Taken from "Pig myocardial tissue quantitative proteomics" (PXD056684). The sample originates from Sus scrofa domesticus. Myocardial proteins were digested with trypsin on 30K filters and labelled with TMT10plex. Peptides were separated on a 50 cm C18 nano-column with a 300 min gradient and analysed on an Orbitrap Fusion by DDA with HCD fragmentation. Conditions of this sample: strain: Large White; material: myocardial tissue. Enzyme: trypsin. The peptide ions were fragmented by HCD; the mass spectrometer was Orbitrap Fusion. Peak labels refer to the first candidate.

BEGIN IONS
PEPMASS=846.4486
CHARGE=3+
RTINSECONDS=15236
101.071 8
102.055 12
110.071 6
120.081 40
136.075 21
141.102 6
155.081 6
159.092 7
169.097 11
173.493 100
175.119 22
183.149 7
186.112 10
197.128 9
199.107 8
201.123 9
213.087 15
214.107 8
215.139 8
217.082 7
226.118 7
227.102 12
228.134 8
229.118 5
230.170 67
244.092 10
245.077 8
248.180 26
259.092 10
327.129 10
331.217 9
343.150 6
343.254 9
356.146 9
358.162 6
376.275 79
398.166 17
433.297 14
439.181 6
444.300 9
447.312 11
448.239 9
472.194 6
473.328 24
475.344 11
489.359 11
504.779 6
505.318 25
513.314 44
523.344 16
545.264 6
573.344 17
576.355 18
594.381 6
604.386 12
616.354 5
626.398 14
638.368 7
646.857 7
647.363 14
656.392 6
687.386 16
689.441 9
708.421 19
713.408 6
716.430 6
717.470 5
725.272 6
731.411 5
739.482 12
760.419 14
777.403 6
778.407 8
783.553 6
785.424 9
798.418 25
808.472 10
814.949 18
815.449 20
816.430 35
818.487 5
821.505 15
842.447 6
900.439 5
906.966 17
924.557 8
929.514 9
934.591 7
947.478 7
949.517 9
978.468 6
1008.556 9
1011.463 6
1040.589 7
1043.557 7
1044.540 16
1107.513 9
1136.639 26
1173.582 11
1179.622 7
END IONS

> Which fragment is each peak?
175.119 [y1 +R]; 513.314 [y5]; 626.398 [y6 +L]; 739.482 [y7 +L]; 924.557 [y9 +NA]; 1136.639 [y11 +PD]; 331.217 [b1 +[+229.1629]-T]; 444.300 [b2 +L]; 573.344 [b3 +E]; 687.386 [b4 +N]; 816.430 [b5 +E]; 929.514 [b6 +L]; 1044.540 [b7 +D]; 1173.582 [b8 +E]; 798.418 [b5-H2O]; 226.118 [internal-PAG]; 327.129 [internal-PDN]; 358.162 [internal-ELD]; 398.166 [internal-PDNA]; 102.055 [imm(E)]; 230.170 [whole tag]

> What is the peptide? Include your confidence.
[+229.1629]-TLENELDELDPDNALLPAGLR (very strong, 99%)

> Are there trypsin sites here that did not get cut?
Missed cleavages: none.

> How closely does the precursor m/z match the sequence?
Calc. m/z 846.4481, error +0.6 ppm.